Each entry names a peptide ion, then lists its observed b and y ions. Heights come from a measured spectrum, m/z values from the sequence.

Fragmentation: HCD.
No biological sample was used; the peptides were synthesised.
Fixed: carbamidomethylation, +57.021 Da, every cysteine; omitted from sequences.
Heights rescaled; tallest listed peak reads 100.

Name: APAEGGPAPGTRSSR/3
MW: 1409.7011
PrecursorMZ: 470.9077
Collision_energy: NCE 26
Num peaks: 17
169.097 20 b2+
175.119 1 y1+
240.134 8 b3+
332.180 1 y6++
369.177 8 b4+
380.707 2 y7++
416.225 1 y8++
426.198 1 b5+
464.752 12 y9++
483.220 2 b6+
493.262 13 y10++
521.773 72 y11++
586.294 53 y12++
621.813 100 y13++
651.310 1 b8+
670.339 8 y14++
760.406 1 y7+

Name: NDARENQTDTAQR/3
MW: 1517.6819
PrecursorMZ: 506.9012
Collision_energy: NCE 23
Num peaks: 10
230.077 21 b2+
346.172 13 y6++
374.215 19 y3+
414.683 37 b7++
465.207 11 b8++
475.262 17 y4+
590.289 52 y5+
645.313 100 y11++
691.337 20 y6+
702.827 20 y12++

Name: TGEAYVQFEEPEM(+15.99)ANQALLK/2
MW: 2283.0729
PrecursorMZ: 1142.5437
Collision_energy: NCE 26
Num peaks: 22
147.113 16 y1+
159.076 5 b2+
260.197 26 y2+
288.119 23 b3+
359.156 40 b4+
373.281 25 y3+
444.318 16 y4+
522.219 47 b5+
572.377 9 y5+
621.288 58 b6+
686.420 16 y6+
749.346 25 b7+
832.403 18 y14++
896.415 17 b8+
904.492 10 y8+
1025.457 9 b9+
1130.587 100 y10+
1259.630 36 y11+
1388.673 38 y12+
1535.741 25 y13+
1663.800 18 y14+
1762.868 9 y15+